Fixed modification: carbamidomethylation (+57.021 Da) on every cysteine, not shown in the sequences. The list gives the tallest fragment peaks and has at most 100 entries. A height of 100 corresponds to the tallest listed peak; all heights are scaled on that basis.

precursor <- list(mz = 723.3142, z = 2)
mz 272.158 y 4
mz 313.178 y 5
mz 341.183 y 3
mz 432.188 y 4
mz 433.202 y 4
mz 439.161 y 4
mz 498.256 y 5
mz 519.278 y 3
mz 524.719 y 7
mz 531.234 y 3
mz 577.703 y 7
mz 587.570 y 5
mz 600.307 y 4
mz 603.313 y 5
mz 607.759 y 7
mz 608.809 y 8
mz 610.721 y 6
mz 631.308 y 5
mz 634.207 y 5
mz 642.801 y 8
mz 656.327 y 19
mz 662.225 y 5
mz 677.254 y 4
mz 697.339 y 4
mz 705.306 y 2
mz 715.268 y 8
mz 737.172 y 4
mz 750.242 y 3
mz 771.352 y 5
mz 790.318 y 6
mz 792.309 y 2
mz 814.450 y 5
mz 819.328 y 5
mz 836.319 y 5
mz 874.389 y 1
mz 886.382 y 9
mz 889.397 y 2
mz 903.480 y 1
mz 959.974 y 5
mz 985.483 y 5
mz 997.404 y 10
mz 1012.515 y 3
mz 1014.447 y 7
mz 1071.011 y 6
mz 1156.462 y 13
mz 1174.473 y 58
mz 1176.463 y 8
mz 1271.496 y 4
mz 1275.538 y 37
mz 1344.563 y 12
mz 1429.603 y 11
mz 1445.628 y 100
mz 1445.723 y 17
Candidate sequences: {"TAVCQDDGTWHR": "99%"}
Mass error: -1.0 ppm
Explained intensity: 53%
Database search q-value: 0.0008
Organism: Homo sapiens
Observed mass: 1444.614 Da
Peak annotations:
272.158	b3
432.188	b4
498.256	y3
656.327	y5
771.352	y6
790.318	b7
886.382	y7
997.404	y8-NH3
1014.447	y8
1156.462	y9-H2O
1174.473	y9
1271.496	b11
1344.563	y11
1445.628	prec

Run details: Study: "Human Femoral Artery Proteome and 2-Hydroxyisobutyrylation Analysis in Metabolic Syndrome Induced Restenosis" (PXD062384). Sample origin: Homo sapiens. Proteins were proteolysed with trypsin. The measurements were made on timsTOF Pro. Note that fragments of known charge are reported as if singly charged.